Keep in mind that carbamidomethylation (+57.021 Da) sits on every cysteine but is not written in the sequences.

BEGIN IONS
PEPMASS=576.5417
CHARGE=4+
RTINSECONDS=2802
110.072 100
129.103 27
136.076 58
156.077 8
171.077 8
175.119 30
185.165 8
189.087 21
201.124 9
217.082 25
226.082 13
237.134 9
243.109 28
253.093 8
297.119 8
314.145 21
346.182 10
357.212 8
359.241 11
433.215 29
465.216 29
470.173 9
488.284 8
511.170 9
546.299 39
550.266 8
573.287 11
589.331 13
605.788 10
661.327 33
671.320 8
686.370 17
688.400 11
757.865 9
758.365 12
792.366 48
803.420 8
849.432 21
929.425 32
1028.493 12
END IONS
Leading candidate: SELKDLYINQAVHMDISGNR (high, 99%)
PTMs: none
Bonds covered: 14 of 19
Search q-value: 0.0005
Precursor neutral mass: 2302.138 Da
Order taken from the database: S1-E2, L3-D5, N9-Q10, G18-N19
Peak identities: imm H (110.072) | imm Y (136.076) | y1 (175.119) | a2 (189.087) | int. IS (201.124) | b2 (217.082) | int. VH (237.134) | int. NQ (243.109) | int. NQA (314.145) | y3 (346.182) | int. LKD (357.212) | y4 (433.215) | y8++ (465.216) | y5 (546.299) | y10++ (550.266) | b5 (573.287) | y11-NH3++ (605.788) | y6 (661.327) | y12++ (671.320) | b6 (686.370) | y7 (792.366) | b7 (849.432) | y8 (929.425) | y9 (1028.493)

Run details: Organism: Arabidopsis thaliana. Sample details: material: seedlings, 3 days old; strain: Col-0; genotype: pACTIN2::FLAG-eL18y transgenic; extract: anti-FLAG immunoprecipitate; method: in-gel digest, nanoLC-MS/MS Q Exactive. Proteolysis was carried out with trypsin. Fragmentation mode: HCD.